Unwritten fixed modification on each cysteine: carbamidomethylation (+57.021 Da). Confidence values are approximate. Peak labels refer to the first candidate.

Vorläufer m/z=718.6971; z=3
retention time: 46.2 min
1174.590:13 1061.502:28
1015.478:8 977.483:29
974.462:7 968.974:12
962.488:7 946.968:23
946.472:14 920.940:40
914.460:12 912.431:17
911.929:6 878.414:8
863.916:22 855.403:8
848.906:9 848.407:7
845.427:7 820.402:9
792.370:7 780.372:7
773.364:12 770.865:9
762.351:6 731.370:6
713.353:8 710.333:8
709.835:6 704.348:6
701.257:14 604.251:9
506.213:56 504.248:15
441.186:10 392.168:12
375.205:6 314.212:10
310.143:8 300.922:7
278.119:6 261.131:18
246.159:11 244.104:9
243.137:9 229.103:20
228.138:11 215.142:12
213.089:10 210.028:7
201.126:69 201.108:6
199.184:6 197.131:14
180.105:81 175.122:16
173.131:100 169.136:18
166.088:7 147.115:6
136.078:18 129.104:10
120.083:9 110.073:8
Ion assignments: {"y(1)": 175.122, "y(2)": 246.159, "y(3)": 375.205, "y(4)": 504.248, "y(7)": 845.427, "y(8)": 974.462, "y(9)": 1061.502, "y(10)": 1174.590, "y(12)++": 713.353, "y(13)++": 770.865, "y(14)++": 820.402, "y(15)++": 863.916, "y(16)++": 920.940, "y(17)++": 977.483, "b(2)": 201.126, "b(3)": 314.212, "y(12)-H2O++": 704.348, "y(13)-NH3++": 762.351, "y(15)-NH3++": 855.403, "y(16)-H2O++": 911.929, "y(16)-NH3++": 912.431, "y(17)-NH3++": 968.974, "b(9)-H2O": 962.488, "a(2)": 173.131, "int. IE-CO": 215.142, "int. LN": 228.138, "int. IE": 243.137, "H immonium": 110.073}
Best hit: SLLNSVDNHLSENNIEEAR
Certainty: near certain
PTMs: none | Calculated mass: 2153.0349 Da | Source protein: GHKL domain-containing protein (CNY62_09145, A0A1D2LE18) | Location: 239-257 | Taxon: Brochothrix thermosphacta | Neutral mass: 2153.069 Da | Residues whose order the peaks leave open: S1-L2, N8-H9, N13-I15

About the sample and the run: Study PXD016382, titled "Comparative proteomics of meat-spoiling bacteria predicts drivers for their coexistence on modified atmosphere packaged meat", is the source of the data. Recorded for this sample: material: bacterial cells; medium: meat simulation medium; time: exponential growth phase. Protein digestion was performed with trypsin. The measurements used Q Exactive HF-X as the mass spectrometer and HCD for fragmentation.